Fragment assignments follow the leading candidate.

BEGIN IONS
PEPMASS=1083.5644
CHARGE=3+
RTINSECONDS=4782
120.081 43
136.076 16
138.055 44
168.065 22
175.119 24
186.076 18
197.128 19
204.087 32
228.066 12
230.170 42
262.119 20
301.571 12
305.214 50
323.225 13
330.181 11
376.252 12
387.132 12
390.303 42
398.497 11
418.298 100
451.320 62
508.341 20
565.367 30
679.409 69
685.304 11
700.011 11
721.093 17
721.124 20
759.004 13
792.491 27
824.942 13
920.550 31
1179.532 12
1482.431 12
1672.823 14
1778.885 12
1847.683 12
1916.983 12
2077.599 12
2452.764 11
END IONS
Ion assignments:
- 418.30: b(1)
- 679.41: b(3)
- 451.32: y(1)
- 305.21: tag ion
- 120.08: immonium F
- 390.30: a(1)
- 920.55: b(5)
- 565.37: b(2)
- 792.49: b(4)
- 262.12: internal-FN
- 508.34: y(2)
- 136.08: immonium Y
- 1672.82: y(11)
Interpretation: (+304.21)-IFNIQLEDEGLYEC(+57.02)EAENIRGK(+304.21)
Confidence: 0.90
Calculated monoisotopic mass: 3247.6680 Da
Error: +1.0 ppm
Protein match: Contactin-1 (Cntn1, Q63198)
Organism: Rattus norvegicus
Neutral mass: 3247.671 Da

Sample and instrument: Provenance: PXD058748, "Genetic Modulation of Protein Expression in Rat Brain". Sample organism: Rattus norvegicus. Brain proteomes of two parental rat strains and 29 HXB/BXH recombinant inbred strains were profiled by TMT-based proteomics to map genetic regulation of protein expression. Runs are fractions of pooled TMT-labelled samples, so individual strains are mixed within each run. Sample details: material: whole brain. Digest: trypsin. The mass spectrometer used was Orbitrap Fusion, with HCD as the fragmentation method.